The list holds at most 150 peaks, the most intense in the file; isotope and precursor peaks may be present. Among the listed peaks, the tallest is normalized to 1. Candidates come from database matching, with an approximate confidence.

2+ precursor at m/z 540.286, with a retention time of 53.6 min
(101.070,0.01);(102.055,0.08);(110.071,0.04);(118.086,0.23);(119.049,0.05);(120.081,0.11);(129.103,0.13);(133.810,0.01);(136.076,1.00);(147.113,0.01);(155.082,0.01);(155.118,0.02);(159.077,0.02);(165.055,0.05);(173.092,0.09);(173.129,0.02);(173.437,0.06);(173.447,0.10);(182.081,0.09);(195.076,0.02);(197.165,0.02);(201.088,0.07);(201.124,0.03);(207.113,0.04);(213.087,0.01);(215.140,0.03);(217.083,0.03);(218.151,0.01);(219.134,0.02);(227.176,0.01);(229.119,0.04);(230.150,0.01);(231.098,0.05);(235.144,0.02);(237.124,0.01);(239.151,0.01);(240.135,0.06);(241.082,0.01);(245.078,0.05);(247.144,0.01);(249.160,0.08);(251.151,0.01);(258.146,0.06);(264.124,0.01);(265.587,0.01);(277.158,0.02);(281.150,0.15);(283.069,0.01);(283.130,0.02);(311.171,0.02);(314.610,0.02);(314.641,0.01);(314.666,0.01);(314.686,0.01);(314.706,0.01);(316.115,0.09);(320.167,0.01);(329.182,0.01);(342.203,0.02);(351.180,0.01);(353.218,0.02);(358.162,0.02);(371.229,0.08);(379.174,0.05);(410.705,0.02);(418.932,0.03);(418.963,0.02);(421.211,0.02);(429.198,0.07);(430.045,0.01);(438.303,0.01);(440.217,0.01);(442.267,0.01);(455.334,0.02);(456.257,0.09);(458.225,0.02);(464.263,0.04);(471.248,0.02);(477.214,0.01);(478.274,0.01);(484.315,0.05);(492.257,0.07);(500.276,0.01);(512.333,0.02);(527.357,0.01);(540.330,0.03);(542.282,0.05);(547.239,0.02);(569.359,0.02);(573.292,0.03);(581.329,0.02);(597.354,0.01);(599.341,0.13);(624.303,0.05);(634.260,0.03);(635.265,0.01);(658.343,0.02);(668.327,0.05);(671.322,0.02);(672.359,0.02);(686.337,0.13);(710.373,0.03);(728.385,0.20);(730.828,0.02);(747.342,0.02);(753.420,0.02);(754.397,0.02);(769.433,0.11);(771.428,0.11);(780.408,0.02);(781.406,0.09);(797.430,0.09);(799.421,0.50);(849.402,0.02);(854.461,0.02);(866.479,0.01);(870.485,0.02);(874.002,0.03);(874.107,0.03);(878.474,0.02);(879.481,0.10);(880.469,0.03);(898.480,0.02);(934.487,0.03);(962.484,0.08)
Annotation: y1 at 118.09; y2 at 281.15; b2 at 258.15; b3 at 371.23; b4 at 484.32; b5 at 599.34; b6 at 728.39; b7 at 799.42; b8 at 962.48; b2-H2O at 240.14; b3-H2O at 353.22; b5-H2O at 581.33; b6-H2O at 710.37; b7-H2O at 781.41; a2 at 230.15; a7 at 771.43; a8 at 934.49; int. EA-CO at 173.09; int. EA at 201.09; int. LD-CO at 201.12; int. DE-CO at 217.08; int. IL at 227.18; int. LD at 229.12; int. DE at 245.08; int. DEA at 316.12; int. ILD at 342.20; int. LDE at 358.16; int. LDEA at 429.20; int. EILD at 471.25; imm. E at 102.06; imm. Y at 136.08
Suggested sequence: KEILDEAYV
How sure: very high
Lower-ranked matches: none found
Calculated monoisotopic mass: 1078.5546 Da; Explained intensity: 55%; Bonds covered: 7 of 8; Precursor neutral mass: 1078.557 Da; Stretches of unproven order: K1-E2

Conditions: The sample was prepared from Homo sapiens. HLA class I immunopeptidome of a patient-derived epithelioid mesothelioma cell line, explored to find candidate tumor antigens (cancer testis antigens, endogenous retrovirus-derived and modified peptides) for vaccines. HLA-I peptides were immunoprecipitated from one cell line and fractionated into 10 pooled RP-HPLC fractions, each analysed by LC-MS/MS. There was no protease digestion in this experiment. Instrument: Orbitrap Fusion.